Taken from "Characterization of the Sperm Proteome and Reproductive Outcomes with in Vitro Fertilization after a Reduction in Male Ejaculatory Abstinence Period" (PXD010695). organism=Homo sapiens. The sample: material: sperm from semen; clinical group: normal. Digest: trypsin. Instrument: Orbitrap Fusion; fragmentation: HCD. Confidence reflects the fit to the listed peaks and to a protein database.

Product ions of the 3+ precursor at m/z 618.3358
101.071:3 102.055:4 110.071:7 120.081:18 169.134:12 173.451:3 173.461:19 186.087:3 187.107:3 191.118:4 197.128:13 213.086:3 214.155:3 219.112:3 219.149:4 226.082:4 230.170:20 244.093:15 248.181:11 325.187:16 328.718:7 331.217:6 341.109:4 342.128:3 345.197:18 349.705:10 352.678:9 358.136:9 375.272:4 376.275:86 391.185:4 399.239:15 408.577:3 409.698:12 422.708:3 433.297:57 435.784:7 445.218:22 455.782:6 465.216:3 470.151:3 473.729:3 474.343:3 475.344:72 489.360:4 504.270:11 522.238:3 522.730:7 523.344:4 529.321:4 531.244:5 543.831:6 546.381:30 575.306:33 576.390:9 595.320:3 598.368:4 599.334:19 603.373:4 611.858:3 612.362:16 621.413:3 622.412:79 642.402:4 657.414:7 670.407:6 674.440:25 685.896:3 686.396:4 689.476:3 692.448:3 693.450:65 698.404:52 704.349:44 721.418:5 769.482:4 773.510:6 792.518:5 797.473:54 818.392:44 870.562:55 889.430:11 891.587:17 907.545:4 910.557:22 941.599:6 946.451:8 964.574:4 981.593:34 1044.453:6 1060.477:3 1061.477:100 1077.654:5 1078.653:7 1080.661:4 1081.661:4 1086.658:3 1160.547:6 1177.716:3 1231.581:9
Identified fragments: none made
ID: no reliable match
Observed mass: 1851.986 Da